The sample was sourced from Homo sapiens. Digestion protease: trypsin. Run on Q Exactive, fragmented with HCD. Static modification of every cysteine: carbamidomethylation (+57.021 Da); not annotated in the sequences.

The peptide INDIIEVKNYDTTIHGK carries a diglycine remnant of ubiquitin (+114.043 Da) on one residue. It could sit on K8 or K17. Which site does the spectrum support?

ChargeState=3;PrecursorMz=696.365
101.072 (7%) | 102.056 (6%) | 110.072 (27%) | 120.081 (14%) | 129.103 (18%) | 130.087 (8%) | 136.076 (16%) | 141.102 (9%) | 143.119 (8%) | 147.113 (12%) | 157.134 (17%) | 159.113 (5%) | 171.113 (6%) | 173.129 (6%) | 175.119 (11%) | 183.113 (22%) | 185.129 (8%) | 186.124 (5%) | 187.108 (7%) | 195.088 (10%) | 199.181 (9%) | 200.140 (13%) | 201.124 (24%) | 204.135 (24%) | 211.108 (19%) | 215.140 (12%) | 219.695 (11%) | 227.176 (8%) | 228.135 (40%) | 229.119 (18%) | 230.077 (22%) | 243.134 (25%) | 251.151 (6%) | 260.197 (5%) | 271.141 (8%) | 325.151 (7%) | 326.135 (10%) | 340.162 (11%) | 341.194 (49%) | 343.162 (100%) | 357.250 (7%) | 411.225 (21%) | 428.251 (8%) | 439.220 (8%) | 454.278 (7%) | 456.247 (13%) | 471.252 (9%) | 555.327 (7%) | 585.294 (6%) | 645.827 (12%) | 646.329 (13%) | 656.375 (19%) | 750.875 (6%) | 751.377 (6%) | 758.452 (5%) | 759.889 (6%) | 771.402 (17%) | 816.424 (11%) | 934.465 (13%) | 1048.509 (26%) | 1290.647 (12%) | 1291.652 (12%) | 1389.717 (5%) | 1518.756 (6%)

What is seen for y2 at 204.135, y3 at 341.194 and y6 at 656.375 fits K8 and does not fit K17. The modification sits at K8, so the peptide is INDIIEVK(gg)NYDTTIHGK.

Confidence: 0.99
Peaks accounted for: imm(E) = 102.056, imm(H) = 110.072, y1-H2O = 129.103, y1-NH3 = 130.087, imm(Y) = 136.076, y1 = 147.113, y2-H2O = 186.124, y2-NH3 = 187.108, HG internal = 195.088, II-CO internal = 199.181, a2 = 200.140, DI-CO internal = 201.124, y2 = 204.135, b2-NH3 = 211.108, TI internal = 215.140, II internal = 227.176, b2 = 228.135, DI internal = 229.119, ND internal = 230.077, IE internal = 243.134, IH internal = 251.151, b3-H2O = 325.151, b3-NH3 = 326.135, y3 = 341.194, b3 = 343.162, a4 = 428.251, b4-NH3 = 439.220, y4 = 454.278, b4 = 456.247, y5 = 555.327, y10++ = 645.827, y10++ isotope = 646.329, y6 = 656.375, y12-H2O++ = 750.875, y12-H2O++ isotope = 751.377, y12++ = 759.889, y7 = 771.402, y13++ = 816.424, y8 = 934.465, y9 = 1048.509, y10 = 1290.647, y10 isotope = 1291.652, y11 = 1389.717, y12 = 1518.756